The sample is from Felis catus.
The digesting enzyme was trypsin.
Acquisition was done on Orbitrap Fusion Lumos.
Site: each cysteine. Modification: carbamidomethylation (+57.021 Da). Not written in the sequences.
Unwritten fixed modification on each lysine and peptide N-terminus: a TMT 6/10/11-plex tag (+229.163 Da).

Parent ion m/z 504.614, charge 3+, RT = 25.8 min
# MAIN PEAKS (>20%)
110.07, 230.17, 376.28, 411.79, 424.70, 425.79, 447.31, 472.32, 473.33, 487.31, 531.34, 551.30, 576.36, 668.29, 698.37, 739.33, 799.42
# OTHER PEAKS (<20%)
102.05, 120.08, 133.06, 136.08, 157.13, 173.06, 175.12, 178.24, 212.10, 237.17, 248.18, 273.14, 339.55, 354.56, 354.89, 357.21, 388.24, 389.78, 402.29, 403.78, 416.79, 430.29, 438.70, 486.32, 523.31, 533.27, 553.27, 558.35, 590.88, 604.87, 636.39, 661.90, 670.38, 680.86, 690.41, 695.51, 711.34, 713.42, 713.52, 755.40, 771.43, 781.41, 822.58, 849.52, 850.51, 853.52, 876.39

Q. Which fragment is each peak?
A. {"376.28": "y1+", "447.31": "y2+", "576.36": "y3+", "713.42": "y4+", "357.21": "y4++", "388.24": "b2+", "551.30": "b3+", "698.37": "b4+", "799.42": "b5+", "533.27": "b7++", "430.29": "y2-NH3+", "558.35": "y3-H2O+", "781.41": "b5-H2O+", "523.31": "a3+", "670.38": "a4+", "771.43": "a5+", "102.05": "E immonium", "110.07": "H immonium", "120.08": "F immonium", "136.08": "Y immonium", "230.17": "tag ion"}

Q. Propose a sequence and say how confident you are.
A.
* GTYFTHEAK - 99%

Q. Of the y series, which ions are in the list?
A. y1, y2, y3 and y4.

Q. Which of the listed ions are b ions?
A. b2, b3, b4, b5 and b7.

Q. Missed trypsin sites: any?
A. No, none.